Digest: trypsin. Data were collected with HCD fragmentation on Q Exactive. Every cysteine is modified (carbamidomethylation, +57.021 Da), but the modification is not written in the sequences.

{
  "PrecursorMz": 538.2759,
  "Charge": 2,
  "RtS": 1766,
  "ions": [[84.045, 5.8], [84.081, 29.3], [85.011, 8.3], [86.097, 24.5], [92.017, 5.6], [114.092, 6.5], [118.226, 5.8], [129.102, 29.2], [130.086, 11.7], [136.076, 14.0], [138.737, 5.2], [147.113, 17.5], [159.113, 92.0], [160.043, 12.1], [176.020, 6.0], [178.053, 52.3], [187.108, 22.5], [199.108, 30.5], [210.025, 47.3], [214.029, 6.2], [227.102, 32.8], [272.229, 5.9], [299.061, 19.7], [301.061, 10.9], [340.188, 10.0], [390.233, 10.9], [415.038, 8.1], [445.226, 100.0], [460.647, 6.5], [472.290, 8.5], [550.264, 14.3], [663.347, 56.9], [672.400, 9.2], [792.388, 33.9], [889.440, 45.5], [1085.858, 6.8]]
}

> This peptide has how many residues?
It contains 10 residues.

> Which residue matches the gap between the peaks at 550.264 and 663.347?
The two peaks differ by 113.083; this matches leucine or isoleucine (L/I), residue mass 113.084.

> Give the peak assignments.
- 445.226: y8^2
- 159.113: a2
- 663.347: y6
- 889.440: y8
- 792.388: y7
- 227.102: internal-PE
- 199.108: internal-PE-CO
- 84.081: imm. K-NH3
- 129.102: y1-H2O
- 86.097: imm. L/I
- 187.108: b2
- 147.113: y1
- 550.264: y5
- 130.086: y1-NH3
- 390.233: y4
- 340.188: internal-PEL
- 84.045: imm. E-H2O

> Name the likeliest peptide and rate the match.
SVPELCGSVK (near certain, 99%)

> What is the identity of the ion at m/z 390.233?
At m/z 390.233: y4, corresponding to the last 4 residues (GSVK), charge 1+.

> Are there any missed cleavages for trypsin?
None present.